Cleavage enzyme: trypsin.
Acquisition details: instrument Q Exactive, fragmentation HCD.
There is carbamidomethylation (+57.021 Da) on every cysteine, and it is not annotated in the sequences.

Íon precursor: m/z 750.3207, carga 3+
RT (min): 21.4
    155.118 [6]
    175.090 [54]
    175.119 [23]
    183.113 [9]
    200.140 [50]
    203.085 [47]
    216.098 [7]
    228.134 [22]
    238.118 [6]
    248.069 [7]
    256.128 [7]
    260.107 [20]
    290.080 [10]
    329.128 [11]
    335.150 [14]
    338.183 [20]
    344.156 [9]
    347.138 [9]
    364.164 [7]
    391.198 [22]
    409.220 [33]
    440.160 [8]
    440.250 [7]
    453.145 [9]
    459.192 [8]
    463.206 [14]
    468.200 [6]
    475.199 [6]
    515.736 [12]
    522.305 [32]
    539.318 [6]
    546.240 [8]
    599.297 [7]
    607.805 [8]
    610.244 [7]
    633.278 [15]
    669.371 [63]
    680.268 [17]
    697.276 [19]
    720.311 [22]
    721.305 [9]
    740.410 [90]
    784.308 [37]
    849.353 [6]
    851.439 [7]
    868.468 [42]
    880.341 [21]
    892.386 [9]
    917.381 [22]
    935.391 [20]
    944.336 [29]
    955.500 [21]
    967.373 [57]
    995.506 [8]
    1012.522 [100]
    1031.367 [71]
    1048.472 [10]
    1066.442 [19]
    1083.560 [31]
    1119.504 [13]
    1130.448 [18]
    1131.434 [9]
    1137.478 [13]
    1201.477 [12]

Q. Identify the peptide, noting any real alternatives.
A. {"NLYCEPASLAVSCSSM[+15.9949]QCR": "near certain"}

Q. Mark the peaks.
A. y1 at 175.119 | y2 at 335.150 | y3 at 463.206 | y4 at 610.244 | y5 at 697.276 | y6 at 784.308 | y7 at 944.336 | y8 at 1031.367 | y9 at 1130.448 | y10 at 1201.477 | b2 at 228.134 | b3 at 391.198 | b5 at 680.268 | b8 at 935.391 | b9 at 1048.472 | b10 at 1119.504 | y5-CH4SO at 633.278 | y6-CH4SO at 720.311 | y7-CH4SO at 880.341 | y8-CH4SO at 967.373 | y9-CH4SO at 1066.442 | y10-CH4SO at 1137.478 | b8-H2O at 917.381 | a2 at 200.140 | internal PAS-H2O at 238.118 | internal PAS at 256.128 | internal VSC-H2O at 329.128 | internal VSC at 347.138 | internal PASLA at 440.250 | internal YCE at 453.145 | internal PASLAV at 539.318

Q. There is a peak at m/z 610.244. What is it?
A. The peak at m/z 610.244 is assigned to y4, which represents the last 4 residues (MQCR), charge 1+.